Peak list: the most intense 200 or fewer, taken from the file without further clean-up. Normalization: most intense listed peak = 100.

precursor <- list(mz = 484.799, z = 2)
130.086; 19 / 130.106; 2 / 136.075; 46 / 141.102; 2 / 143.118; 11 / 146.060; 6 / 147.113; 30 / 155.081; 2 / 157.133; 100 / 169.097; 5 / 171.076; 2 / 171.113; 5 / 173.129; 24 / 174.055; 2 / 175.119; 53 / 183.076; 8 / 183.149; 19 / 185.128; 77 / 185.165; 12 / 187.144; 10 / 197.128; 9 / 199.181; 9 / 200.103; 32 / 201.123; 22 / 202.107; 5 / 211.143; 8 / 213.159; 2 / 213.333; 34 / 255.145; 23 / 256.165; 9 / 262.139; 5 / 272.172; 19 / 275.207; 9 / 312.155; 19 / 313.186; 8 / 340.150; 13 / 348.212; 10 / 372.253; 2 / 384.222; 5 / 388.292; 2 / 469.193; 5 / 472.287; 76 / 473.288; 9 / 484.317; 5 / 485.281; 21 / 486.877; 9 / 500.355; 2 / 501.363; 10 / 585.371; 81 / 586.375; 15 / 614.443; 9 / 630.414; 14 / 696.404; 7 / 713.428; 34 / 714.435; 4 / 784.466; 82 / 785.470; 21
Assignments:
* 175.119 = y1
* 272.172 = y2
* 472.287 = y4
* 585.371 = y5
* 713.428 = y6
* 784.466 = y7
* 185.128 = b2
* 256.165 = b3
* 384.222 = b4
* 255.145 = y2-NH3
* 696.404 = y6-NH3
* 348.212 = y6-H2O++
* 157.133 = a2
* 173.129 = internal IS-CO
* 183.149 = internal LP-CO
* 200.103 = internal AQ
* 201.123 = internal IS
* 211.143 = internal LP
* 313.186 = internal LAQ
* 473.288 = y4 iso1
* 586.375 = y5 iso1
* 714.435 = y6 iso1
* 785.470 = y7 iso1
Interpretation: ALAQISLPR, probability 99%
PTMs: none; Share of listed intensity explained: 68%; Backbone bonds with an ion: 6 of 8; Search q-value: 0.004; Source protein: Myeloperoxidase (MPO, P05164); Position in protein: 693-701; Organism: Homo sapiens

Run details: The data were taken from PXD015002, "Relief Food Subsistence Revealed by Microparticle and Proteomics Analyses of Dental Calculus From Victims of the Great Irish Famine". Sample origin: Homo sapiens. Decalcified dental calculus extracted in an ancient protein clean lab, digested by modified FASP with trypsin; LC-MS/MS on Q Exactive HF coupled to ACQUITY UPLC M-Class. Recorded for this sample: material: dental calculus (archaeological). The sample was digested using trypsin.